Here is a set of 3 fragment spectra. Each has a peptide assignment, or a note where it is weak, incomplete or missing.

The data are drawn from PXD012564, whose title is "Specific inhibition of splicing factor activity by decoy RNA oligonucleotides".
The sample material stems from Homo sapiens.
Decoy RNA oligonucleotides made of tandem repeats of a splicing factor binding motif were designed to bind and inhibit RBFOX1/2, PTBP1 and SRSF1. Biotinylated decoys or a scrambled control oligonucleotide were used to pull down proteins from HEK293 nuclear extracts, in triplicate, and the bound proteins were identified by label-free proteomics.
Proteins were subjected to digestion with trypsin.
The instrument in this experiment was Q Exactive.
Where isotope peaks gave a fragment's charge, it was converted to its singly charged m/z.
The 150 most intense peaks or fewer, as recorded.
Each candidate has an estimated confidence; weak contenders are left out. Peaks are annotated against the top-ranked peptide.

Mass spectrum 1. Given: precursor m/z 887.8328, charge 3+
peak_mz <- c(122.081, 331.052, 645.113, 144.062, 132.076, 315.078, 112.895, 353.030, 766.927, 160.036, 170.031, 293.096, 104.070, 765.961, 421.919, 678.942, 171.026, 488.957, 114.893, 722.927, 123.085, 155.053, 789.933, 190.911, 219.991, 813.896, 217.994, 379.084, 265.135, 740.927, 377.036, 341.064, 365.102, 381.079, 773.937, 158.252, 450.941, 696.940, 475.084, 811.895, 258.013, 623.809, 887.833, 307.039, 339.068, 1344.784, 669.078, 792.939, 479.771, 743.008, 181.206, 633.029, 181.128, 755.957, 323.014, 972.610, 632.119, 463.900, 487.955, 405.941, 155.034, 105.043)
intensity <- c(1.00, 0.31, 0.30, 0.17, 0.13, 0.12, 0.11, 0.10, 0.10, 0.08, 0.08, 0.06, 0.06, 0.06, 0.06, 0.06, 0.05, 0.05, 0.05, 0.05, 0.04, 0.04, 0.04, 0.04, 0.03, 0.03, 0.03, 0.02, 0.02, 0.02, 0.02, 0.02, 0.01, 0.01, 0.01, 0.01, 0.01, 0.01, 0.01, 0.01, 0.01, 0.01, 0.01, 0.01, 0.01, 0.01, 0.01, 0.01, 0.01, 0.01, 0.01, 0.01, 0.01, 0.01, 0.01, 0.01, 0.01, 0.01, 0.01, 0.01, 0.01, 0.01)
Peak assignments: 181.128 is y3 2+, 773.937 is b13 2+, 1344.784 is b11
Match: M(+15.99)PRYELALILKAMQRPETAATLK selected as M+1 (confidence 0.25); MPRYELALILKAM(+15.99)QRPETAATLK selected as M+1 (confidence 0.20)
Same sequence; the site is what is uncertain.

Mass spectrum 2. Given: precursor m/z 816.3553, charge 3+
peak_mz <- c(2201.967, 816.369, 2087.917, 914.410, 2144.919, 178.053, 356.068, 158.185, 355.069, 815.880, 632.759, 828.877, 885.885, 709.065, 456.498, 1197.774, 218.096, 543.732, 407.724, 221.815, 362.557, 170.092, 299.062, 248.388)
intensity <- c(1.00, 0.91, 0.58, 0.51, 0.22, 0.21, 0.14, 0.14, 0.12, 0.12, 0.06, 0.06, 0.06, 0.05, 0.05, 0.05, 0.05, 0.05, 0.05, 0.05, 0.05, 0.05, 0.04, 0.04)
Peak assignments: 218.096 is a2, 828.877 is y18 2+, 885.885 is y20 2+, 914.410 is y21 2+, 2087.917 is y23, 2144.919 is y24, 2201.967 is y25
Match: NMGGPYGGGNYGPGGSGGSGGYGGR(+14.02)SR (confidence 0.25)

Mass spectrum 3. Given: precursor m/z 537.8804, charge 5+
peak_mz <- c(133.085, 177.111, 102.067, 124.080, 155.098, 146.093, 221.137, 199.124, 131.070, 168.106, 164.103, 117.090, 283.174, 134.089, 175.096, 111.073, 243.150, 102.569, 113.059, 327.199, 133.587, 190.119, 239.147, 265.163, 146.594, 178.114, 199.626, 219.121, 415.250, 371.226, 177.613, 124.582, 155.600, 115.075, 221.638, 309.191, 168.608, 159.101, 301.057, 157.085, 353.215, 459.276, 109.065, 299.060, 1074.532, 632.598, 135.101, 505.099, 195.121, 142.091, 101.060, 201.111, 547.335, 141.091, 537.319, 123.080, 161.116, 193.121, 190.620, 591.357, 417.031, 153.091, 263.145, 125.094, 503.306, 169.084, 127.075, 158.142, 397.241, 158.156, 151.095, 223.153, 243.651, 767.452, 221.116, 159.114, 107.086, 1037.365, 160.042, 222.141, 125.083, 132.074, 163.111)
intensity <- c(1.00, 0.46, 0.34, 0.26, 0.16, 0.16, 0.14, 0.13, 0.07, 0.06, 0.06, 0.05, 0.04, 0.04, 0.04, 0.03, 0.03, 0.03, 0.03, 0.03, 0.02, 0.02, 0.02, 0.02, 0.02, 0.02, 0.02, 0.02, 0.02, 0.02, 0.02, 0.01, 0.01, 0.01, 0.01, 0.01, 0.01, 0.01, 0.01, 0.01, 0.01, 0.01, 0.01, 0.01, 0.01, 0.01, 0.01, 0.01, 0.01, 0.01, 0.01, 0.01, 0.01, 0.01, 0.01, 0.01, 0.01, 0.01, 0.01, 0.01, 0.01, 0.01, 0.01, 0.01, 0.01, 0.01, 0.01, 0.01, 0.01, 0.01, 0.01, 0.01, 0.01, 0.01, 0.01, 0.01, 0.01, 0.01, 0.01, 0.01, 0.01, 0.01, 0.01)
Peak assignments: -
Match: none found